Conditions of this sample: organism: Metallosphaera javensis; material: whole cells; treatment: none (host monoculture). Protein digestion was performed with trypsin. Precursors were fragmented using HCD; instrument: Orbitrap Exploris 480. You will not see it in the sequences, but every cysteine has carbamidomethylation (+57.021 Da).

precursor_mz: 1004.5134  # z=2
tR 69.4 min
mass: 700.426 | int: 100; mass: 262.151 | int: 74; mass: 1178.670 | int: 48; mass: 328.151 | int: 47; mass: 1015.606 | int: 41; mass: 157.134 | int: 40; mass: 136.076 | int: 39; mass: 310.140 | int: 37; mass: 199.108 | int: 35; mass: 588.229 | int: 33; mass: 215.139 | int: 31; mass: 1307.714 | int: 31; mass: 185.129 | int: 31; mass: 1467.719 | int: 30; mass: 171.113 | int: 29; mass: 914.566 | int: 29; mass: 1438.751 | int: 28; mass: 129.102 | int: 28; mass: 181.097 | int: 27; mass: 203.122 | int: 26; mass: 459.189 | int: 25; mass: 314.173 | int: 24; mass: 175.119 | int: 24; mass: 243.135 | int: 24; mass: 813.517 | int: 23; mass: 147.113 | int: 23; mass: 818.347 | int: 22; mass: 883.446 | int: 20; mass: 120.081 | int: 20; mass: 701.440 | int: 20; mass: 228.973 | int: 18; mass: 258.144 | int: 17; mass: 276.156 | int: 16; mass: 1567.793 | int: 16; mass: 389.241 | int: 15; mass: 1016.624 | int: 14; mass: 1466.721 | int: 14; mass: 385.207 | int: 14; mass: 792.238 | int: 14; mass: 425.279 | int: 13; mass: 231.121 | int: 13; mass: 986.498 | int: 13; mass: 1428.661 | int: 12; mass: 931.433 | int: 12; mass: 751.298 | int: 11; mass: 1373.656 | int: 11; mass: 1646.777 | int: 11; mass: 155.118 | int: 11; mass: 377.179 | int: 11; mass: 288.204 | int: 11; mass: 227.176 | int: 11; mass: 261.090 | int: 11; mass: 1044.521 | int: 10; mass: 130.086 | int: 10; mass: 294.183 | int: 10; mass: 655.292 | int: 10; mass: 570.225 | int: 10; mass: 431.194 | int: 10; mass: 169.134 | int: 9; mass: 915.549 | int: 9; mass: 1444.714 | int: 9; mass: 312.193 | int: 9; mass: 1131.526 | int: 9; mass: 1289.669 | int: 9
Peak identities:
m/z 700.426: y6
m/z 1178.670: y10
m/z 328.151: internal EPT
m/z 1015.606: y9
m/z 136.076: immonium Y
m/z 310.140: internal EPT-H2O
m/z 215.139: a2
m/z 1307.714: y11
m/z 914.566: y8
m/z 1438.751: y12
m/z 129.102: y1-H2O
m/z 459.189: internal PTEM
m/z 243.135: b2
m/z 813.517: y7
m/z 147.113: y1
m/z 883.446: y15^2
m/z 258.144: y2-H2O
m/z 276.156: y2
m/z 1567.793: y13
m/z 389.241: y3
m/z 425.279: internal LPTL
m/z 751.298: internal PTEMEY
m/z 130.086: y1-NH3
m/z 312.193: a3
Proposed peptide: LEPTEMEYTTLPTLIEK (very high)
Mods: none | Chemical formula: C90H146N18O31S | Theoretical neutral mass: 2007.0122 Da | Precursor mass error: +0.0 ppm | Matched intensity: 48% | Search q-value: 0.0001 | Observed mass: 2007.012 Da